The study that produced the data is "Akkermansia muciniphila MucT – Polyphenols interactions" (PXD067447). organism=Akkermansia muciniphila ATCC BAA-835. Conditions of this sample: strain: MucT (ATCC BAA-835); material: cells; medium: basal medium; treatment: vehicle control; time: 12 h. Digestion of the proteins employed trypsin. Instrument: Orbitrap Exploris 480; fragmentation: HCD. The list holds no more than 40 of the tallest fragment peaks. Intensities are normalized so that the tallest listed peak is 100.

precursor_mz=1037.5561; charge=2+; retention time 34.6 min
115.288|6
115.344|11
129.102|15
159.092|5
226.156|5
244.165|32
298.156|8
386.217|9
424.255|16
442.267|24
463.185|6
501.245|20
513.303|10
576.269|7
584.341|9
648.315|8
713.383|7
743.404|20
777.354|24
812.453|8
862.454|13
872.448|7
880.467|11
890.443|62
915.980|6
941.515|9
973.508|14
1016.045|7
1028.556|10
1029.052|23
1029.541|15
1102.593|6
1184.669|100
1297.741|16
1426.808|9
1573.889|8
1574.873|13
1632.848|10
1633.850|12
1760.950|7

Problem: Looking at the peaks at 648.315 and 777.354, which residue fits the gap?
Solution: The residue matching the gap of 129.039 is glutamate (E), residue mass 129.043.

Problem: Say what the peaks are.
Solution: 129.102: y(1)-H2O, 159.092: imm(W), 226.156: y(2)-H2O, 244.165: y(2), 298.156: b(2)-NH3, 386.217: b(3), 424.255: y(4)-H2O, 442.267: y(4), 463.185: int(ADFE), 501.245: b(4), 513.303: y(5), 584.341: y(6), 648.315: b(5), 713.383: y(7), 777.354: b(6), 812.453: y(8), 880.467: y(16)(2+), 890.443: b(7), 915.980: b(16)(2+), 973.508: y(17)(2+), 1028.556: precursor-H2O(2+), 1029.052: precursor-NH3(2+), 1184.669: y(11), 1297.741: y(12), 1426.808: y(13), 1632.848: b(14), 1633.850: b(14) 13C

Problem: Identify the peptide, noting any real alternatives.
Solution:
* KWADFEIPFKVEAAPTPK	0.99

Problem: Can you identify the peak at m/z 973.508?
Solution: What appears at m/z 973.508 is y(17)(2+), namely the last 17 residues (WADFEIPFKVEAAPTPK), charge 2+.

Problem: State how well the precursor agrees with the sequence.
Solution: The expected m/z is 1037.5540, making the error +2.0 ppm.

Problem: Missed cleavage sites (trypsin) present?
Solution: Total missed: 2 (after K1 and K10).